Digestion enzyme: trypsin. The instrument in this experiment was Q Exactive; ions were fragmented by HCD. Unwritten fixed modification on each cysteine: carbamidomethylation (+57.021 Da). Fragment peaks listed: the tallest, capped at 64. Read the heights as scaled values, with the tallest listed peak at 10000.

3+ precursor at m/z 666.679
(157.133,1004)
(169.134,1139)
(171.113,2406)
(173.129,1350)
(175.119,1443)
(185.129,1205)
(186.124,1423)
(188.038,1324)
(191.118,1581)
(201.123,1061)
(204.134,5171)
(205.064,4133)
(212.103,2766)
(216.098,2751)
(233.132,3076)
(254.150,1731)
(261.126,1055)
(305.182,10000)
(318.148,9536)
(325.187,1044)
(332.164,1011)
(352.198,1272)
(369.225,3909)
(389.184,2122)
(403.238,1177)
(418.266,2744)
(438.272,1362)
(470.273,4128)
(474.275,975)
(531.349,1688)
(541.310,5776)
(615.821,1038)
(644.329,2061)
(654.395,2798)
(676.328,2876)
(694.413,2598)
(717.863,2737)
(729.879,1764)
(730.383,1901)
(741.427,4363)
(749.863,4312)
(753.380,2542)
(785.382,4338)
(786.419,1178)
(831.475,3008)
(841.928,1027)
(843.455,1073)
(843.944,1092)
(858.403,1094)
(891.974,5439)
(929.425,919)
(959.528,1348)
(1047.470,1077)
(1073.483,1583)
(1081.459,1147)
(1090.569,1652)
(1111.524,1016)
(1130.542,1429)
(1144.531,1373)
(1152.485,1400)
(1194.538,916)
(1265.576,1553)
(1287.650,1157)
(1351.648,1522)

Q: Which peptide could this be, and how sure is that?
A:
* LAMIAFGGM(+15.99)MQHYLLTGK: 85%

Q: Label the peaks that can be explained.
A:
a2 157.133
b2 185.129
y2-H2O 186.124
y4-NH3²⁺ 201.123
y2 204.134
y3 305.182
y4 418.266
y5 531.349
y12-CH4SO²⁺ 644.329
y12²⁺ 676.328
y6 694.413
y13-CH4SO²⁺ 717.863
y13²⁺ 749.863
y14-CH4SO²⁺ 753.380
y14²⁺ 785.382
y7 831.475
y15²⁺ 841.928
y8 959.528
y9 1090.569
y12-CH4SO 1287.650
y12 1351.648

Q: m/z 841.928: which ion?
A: m/z 841.928 = y15²⁺; the last 15 residues (IAFGGMMQHYLLTGK), charge 2+.